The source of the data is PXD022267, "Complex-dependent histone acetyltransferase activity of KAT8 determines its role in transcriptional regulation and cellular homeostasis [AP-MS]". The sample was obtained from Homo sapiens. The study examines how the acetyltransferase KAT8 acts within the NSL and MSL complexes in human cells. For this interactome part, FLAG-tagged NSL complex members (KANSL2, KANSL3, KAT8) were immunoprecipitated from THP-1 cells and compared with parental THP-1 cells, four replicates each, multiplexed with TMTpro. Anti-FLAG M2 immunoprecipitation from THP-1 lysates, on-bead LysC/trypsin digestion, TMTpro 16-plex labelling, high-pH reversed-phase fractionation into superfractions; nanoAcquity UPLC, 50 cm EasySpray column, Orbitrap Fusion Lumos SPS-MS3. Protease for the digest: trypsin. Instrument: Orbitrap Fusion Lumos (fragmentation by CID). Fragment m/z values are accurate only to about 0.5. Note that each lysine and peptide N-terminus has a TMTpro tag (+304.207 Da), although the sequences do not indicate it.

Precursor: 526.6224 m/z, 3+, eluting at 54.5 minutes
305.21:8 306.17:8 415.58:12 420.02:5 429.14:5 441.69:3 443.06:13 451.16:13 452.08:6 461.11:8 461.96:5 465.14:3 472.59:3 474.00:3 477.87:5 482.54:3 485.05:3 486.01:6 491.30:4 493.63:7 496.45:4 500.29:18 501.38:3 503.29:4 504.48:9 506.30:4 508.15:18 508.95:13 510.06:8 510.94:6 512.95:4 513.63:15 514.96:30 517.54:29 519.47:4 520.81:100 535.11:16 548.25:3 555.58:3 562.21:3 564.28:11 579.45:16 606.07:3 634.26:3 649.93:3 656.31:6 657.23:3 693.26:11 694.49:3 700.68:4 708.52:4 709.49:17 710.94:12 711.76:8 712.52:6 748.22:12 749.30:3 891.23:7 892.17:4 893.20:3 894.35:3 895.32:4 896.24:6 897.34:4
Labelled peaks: 451.16 = y(1)+ | 693.26 = y(3)+ | 415.58 = y(4)++ | 472.59 = y(5)++ | 420.02 = b(1)+ | 535.11 = b(2)+ | 634.26 = b(3)+ | 748.22 = b(4)+ | 443.06 = b(5)++ | 500.29 = b(6)++ | 564.28 = b(7)++ | 562.21 = y(2)-NH3+ | 520.81 = precursor-H2O+++ | 749.30 = b(4)+ isotope
Candidates:
- DDVNHNQK (very high, 99%)
PTMs: only the fixed ones
Chemical formula: C54[13C]14H110N16[15N]4O22
Error: -0.1 ppm
Share of listed intensity explained: 39%
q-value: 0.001
Protein match: Mitogen-activated protein kinase kinase kinase 1 (MAP3K1, Q13233)
Position in protein: 1169-1176
Precursor neutral mass: 1576.845 Da